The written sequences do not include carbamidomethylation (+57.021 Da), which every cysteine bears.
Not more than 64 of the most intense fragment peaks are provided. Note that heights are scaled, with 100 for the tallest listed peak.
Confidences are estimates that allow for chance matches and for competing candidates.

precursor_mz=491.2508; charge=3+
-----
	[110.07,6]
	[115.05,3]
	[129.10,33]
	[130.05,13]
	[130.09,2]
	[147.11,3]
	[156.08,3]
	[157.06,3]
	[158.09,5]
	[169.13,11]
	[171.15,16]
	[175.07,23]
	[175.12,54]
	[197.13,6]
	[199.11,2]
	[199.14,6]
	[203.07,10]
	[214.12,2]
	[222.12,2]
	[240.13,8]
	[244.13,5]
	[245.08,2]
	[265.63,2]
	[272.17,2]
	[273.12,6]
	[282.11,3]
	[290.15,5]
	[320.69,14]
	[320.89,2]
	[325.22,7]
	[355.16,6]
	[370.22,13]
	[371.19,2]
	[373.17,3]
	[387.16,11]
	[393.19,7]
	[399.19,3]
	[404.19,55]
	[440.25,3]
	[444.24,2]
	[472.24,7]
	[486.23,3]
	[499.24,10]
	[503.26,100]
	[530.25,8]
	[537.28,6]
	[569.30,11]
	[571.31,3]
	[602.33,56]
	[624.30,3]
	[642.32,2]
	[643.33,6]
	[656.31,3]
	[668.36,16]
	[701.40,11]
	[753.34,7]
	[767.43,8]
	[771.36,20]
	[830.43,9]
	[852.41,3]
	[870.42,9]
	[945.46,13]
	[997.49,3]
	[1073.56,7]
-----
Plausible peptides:
1. DSPVKDEVVVNDR, probability 99%
Modified residues: none | Molecular formula: C61H102N18O24 | Calculated monoisotopic mass: 1470.7314 Da | Bonds covered: 10 of 12 | Protein match: Tissue alpha-L-fucosidase (FUCA1, P04066) | Position in protein: 252-264 | Precursor neutral mass: 1470.731 Da
Peak assignments: 158.09 -> y1-NH3, 169.13 -> internal-PV-CO, 171.15 -> internal-VV-CO, 175.07 -> a2, 175.12 -> y1, 197.13 -> internal-PV, 199.14 -> internal-VV, 203.07 -> b2, 214.12 -> internal-VN, 244.13 -> internal-KD, 245.08 -> internal-DE, 273.12 -> y2-NH3, 282.11 -> b3-H2O, 290.15 -> y2, 325.22 -> internal-PVK, 355.16 -> internal-KDE-H2O, 371.19 -> a4, 373.17 -> internal-KDE, 387.16 -> y3-NH3, 399.19 -> b4, 404.19 -> y3, 440.25 -> internal-PVKD, 472.24 -> internal-VKDE, 486.23 -> y4-NH3, 503.26 -> y4, 537.28 -> y9^2+, 569.30 -> internal-PVKDE, 602.33 -> y5, 624.30 -> b6-H2O, 642.32 -> b6, 668.36 -> internal-PVKDEV, 701.40 -> y6, 753.34 -> b7-H2O, 771.36 -> b7, 830.43 -> y7, 852.41 -> b8-H2O, 870.42 -> b8, 945.46 -> y8, 1073.56 -> y9

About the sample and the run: organism=Homo sapiens. The peptide ions were fragmented by HCD.